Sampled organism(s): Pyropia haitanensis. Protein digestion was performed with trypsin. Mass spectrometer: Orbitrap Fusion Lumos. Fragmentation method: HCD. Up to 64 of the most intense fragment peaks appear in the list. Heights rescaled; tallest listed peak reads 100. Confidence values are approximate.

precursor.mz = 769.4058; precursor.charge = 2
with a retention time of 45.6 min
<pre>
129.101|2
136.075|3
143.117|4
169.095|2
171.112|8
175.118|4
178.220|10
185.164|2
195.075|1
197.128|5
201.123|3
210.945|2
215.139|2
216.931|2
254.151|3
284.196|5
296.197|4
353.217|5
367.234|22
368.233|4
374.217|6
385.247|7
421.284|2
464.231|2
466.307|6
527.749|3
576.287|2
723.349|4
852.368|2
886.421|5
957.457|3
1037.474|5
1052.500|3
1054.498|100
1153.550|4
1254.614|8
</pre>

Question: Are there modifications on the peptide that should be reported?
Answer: No modifications to list.

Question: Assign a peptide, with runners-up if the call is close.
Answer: AVITVPAYFSDAQR (confidence 99%)

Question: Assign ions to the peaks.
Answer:
  136.075 Imm-Y
  143.117 a2+
  171.112 b2+
  175.118 y1+
  197.128 int(VP)
  201.123 int(TV)
  215.139 int(IT)
  284.196 b3+
  367.234 b4-H2O+
  374.217 y3+
  385.247 b4+
  466.307 b5-H2O+
  527.749 y9++
  723.349 y6+
  886.421 y7+
  957.457 y8+
  1037.474 y9-NH3+
  1054.498 y9+
  1153.550 y10+
  1254.614 y11+

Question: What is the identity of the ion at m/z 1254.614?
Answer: Ion: y11+. m/z: 1254.614. Corresponds to the last 11 residues (TVPAYFSDAQR), charge 1+.

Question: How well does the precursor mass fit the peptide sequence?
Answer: m/z calculated: 769.4041. Resulting error: +2.2 ppm.

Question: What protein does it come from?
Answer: Uncharacterized protein (I4F81_003402, A0ACC3BSY3, Pyropia yezoensis), residues 198 to 211; number of other genes with the same peptide: 1.

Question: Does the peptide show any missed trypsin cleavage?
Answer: Missed cleavages: none.